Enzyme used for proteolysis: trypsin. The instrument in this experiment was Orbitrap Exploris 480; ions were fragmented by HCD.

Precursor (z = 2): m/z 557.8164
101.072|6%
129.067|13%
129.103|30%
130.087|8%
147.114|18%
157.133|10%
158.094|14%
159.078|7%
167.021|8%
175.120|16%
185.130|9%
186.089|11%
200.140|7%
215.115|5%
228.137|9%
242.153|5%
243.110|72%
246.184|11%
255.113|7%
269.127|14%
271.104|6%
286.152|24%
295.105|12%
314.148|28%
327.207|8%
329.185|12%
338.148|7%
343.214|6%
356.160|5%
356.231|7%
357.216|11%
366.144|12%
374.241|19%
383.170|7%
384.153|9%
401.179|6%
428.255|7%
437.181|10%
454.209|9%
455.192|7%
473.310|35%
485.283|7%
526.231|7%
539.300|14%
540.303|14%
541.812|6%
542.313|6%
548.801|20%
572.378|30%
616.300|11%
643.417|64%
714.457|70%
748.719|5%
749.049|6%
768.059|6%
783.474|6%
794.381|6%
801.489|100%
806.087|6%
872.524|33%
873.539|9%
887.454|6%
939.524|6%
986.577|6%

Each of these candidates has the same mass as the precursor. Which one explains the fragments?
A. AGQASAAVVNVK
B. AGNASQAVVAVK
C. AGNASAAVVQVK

C, i.e. AGNASAAVVQVK.

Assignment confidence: 99%
Assigned peaks: 101.07 a2, 129.07 b2, 129.10 y1-H2O, 130.09 y1-NH3, 147.11 y1, 158.09 internal NA-CO, 159.08 internal AS, 186.09 internal NA, 200.14 internal VQ-CO, 215.12 a3, 228.14 internal VQ, 242.15 internal AAV, 243.11 b3, 246.18 y2, 286.15 a4, 314.15 b4, 327.21 internal VVQ, 329.19 internal SAAV, 356.23 y3-H2O, 357.22 y3-NH3, 374.24 y3, 383.17 b5-H2O, 384.15 b5-NH3, 401.18 b5, 428.26 y9-NH3(2+), 454.21 b6-H2O, 455.19 b6-NH3, 473.31 y4, 526.23 b7-NH3, 572.38 y5, 643.42 y6, 714.46 y7, 783.47 y8-H2O, 801.49 y8, 872.52 y9, 986.58 y10